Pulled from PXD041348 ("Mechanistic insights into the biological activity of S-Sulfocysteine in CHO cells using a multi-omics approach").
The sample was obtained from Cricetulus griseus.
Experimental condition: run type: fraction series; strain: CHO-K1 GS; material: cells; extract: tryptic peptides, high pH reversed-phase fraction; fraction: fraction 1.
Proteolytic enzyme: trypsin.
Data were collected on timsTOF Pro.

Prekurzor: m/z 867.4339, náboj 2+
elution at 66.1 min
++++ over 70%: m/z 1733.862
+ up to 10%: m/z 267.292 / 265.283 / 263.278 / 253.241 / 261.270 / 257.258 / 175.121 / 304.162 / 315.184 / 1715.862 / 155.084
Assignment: (+304.21)-SGPPSGDVNSLDER - 60%; alternatively something else - 40%
Measured neutral mass: 1732.853 Da
Labelled peaks: y1 (175.121), y2 (304.162), prec (1733.862)